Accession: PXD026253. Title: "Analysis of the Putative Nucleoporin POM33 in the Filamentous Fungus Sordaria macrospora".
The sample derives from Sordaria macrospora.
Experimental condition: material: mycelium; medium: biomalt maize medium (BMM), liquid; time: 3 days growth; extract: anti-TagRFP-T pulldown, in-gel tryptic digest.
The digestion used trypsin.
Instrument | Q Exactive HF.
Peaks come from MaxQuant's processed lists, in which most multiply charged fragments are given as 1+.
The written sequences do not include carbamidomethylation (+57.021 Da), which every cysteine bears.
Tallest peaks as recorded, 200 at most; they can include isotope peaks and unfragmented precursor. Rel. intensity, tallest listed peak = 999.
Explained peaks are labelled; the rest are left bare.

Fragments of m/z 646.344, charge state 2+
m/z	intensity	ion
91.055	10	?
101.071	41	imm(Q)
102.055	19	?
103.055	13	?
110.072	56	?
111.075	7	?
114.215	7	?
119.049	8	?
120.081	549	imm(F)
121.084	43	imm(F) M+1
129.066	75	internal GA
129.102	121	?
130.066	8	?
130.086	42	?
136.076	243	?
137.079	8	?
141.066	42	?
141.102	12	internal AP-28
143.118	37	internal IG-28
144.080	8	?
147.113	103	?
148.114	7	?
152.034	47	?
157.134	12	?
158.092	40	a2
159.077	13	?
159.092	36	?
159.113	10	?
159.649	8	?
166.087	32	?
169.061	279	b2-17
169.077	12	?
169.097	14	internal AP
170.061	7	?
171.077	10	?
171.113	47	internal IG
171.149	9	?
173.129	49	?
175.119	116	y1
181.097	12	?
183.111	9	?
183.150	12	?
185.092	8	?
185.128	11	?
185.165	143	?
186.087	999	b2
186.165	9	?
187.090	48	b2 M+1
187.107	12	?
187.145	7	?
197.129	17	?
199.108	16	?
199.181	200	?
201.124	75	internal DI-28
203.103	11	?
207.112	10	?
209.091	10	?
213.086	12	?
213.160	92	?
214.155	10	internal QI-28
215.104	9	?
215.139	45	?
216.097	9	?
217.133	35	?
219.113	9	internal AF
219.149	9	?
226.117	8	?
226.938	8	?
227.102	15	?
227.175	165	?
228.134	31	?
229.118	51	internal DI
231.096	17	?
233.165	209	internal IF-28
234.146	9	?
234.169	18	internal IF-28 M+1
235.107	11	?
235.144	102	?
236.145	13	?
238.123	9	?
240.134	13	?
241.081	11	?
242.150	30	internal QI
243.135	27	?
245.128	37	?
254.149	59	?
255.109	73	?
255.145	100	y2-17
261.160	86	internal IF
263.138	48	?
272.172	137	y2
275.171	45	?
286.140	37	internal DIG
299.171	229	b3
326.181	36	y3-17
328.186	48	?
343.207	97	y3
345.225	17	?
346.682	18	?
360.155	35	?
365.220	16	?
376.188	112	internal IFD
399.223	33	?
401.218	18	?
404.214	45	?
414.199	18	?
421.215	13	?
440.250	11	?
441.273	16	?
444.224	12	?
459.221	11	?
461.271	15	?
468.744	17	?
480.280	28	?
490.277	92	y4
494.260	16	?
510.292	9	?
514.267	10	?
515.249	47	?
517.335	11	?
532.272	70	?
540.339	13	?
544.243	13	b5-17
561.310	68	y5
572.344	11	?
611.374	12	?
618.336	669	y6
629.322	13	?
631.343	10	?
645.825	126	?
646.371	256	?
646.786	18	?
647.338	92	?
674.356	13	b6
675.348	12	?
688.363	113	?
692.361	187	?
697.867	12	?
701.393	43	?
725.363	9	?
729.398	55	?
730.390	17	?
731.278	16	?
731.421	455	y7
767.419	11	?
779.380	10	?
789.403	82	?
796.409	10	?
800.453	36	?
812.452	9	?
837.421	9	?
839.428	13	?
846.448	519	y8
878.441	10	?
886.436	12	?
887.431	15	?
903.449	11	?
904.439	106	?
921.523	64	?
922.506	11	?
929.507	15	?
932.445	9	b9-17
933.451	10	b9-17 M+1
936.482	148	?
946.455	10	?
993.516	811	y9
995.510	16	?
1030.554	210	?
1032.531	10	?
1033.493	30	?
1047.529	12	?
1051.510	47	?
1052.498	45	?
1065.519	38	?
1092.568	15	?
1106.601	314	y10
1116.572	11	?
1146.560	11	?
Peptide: GQIFDIGAFAPR [very high]
Modifications: none
Chemical formula: C60H90N16O16
Explained intensity: 57%
Bonds covered: 10 of 11
From protein: chitin synthase (SMACR_01800, A0A8S9A744)
Organism: Sordaria macrospora
Measured neutral mass: 1290.673 Da
Stretches of unproven order: G1-Q2